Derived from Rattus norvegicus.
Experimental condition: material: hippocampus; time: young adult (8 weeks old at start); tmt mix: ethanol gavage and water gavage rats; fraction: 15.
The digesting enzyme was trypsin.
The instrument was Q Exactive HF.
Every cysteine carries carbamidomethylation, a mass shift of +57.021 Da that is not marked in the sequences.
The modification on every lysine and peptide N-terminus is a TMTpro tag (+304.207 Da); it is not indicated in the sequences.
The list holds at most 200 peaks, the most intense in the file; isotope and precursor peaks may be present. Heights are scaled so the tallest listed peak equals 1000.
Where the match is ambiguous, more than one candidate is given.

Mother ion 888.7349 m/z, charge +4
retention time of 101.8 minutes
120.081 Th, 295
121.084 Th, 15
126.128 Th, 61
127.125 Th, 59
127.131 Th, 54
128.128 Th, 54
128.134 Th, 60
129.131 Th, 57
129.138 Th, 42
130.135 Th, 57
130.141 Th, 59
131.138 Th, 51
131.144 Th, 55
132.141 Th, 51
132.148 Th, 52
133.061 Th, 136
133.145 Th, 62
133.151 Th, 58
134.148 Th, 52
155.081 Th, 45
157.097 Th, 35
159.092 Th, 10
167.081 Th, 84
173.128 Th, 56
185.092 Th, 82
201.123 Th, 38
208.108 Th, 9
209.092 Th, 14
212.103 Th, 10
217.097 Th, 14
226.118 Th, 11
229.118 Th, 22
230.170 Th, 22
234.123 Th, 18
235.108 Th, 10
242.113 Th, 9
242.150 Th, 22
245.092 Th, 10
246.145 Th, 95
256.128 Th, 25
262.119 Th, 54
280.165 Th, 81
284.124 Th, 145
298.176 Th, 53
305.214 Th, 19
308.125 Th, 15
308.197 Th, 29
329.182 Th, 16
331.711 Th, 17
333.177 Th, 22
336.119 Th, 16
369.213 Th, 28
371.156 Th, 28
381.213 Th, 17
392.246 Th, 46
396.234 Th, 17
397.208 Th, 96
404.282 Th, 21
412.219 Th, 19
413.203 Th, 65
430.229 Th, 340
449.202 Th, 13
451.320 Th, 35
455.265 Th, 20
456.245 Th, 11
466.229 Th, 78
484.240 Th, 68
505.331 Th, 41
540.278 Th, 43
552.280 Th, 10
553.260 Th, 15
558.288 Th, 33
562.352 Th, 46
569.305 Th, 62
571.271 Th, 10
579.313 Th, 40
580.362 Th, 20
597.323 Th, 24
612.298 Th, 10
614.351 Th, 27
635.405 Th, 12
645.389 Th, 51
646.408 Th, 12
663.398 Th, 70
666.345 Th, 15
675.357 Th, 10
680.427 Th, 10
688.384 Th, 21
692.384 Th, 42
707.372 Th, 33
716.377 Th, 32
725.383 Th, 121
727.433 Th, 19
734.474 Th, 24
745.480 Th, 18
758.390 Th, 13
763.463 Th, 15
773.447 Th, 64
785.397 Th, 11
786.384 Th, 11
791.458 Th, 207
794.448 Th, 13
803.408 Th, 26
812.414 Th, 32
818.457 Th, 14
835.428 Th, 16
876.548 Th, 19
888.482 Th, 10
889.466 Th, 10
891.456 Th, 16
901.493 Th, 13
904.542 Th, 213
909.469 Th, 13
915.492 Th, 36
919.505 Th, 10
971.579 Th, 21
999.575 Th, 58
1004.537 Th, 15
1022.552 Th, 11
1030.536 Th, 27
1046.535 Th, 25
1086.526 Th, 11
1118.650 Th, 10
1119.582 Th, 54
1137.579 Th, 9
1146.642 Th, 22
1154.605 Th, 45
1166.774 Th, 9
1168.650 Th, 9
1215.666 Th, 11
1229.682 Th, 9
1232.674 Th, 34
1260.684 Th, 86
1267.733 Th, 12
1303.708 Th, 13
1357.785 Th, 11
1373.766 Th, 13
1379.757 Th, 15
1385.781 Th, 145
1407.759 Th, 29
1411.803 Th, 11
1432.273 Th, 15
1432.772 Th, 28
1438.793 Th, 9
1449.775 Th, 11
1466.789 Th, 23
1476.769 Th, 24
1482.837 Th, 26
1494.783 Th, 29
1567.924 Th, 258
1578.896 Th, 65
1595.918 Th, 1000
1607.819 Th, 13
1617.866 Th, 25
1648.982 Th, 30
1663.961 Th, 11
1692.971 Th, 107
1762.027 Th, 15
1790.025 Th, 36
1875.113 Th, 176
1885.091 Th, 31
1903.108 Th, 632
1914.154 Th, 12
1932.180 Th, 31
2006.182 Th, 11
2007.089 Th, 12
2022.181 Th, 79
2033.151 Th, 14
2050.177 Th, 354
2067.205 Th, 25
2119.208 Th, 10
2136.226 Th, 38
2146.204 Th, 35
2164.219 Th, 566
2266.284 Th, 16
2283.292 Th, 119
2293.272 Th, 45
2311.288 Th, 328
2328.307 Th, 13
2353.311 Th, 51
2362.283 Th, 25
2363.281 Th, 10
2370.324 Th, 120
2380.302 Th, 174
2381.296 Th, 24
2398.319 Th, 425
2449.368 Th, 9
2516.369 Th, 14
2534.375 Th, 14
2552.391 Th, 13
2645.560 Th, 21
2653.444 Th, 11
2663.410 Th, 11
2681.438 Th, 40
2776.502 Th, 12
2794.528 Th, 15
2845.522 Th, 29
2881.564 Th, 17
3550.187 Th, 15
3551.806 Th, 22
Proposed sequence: SLGTQLPNNRPLPPLFNFSPGELSIQPSLN
Assignment confidence: almost certain
Molecular formula: C155[13C]7H256N40[15N]2O47
Mass error: -0.1 ppm
Bond coverage: 25 of 29
Termini: one end was not made by the enzyme
Assigned peaks: 120.081 -> imm. F, 121.084 -> imm. F iso1, 126.128 -> reporter ion, 127.125 -> reporter ion, 127.131 -> reporter ion, 128.128 -> reporter ion, 128.134 -> reporter ion, 129.131 -> reporter ion, 129.138 -> reporter ion, 130.135 -> reporter ion, 130.141 -> reporter ion, 131.138 -> reporter ion, 131.144 -> reporter ion, 132.141 -> reporter ion, 132.148 -> reporter ion, 133.145 -> reporter ion, 133.151 -> reporter ion, 134.148 -> reporter ion, 155.081 -> PG internal, 157.097 -> SP-28 internal, 167.081 -> SP-18 internal, 173.128 -> LS-28 internal, 185.092 -> SP internal, 201.123 -> LS internal, 212.103 -> PN internal, 217.097 -> FS-18 internal, 226.118 -> QP internal, 229.118 -> y2-17, 234.123 -> FN-28 internal, 235.108 -> FS internal, 242.113 -> SPG internal, 242.150 -> QL internal, 246.145 -> y2, 262.119 -> FN internal, 280.165 -> PSL-18 internal, 284.124 -> PGE internal, 298.176 -> PSL internal, 305.214 -> tag ion, 308.197 -> PLP internal, 329.182 -> SIQ internal, 333.177 -> y3, 371.156 -> SPGE internal, 392.246 -> b1, 397.208 -> PGEL internal, 412.219 -> y4-18, 413.203 -> y4-17, 430.229 -> y4, 455.265 -> PPLF internal, 484.240 -> PGELS internal, 505.331 -> b2, 540.278 -> y5-18, 558.288 -> y5, 562.352 -> b3, 569.305 -> PPLFN internal, 597.323 -> PGELSI internal, 635.405 -> a4, 645.389 -> b4-18, 663.398 -> b4, 692.384 -> PNNRPL internal, 716.377 -> PPLFNF internal, 763.463 -> a5, 773.447 -> b5-18, 791.458 -> b5, 876.548 -> a6, 904.542 -> b6, 1137.579 -> y11-17, 1154.605 -> y11, 1229.682 -> b9, 1357.785 -> a10, 1385.781 -> b10, 1432.273 -> b24-18^2, 1432.772 -> b24-18^2 iso1, 1482.837 -> b11, 1567.924 -> a12, 1578.896 -> b12-17, 1595.918 -> b12, 1692.971 -> b13, 1762.027 -> a14, 1790.025 -> b14, 1875.113 -> a15, 1885.091 -> b15-18, 1903.108 -> b15, 2022.181 -> a16, 2033.151 -> b16-17, 2050.177 -> b16, 2136.226 -> a17, 2146.204 -> b17-18, 2164.219 -> b17, 2283.292 -> a18, 2293.272 -> b18-18, 2311.288 -> b18, 2370.324 -> a19, 2380.302 -> b19-18, 2381.296 -> b19-18 iso1, 2398.319 -> b19, 2534.375 -> b21-18, 2552.391 -> b21, 2653.444 -> a22, 2663.410 -> b22-18, 2681.438 -> b22, 2776.502 -> b23-18, 2794.528 -> b23, 2881.564 -> b24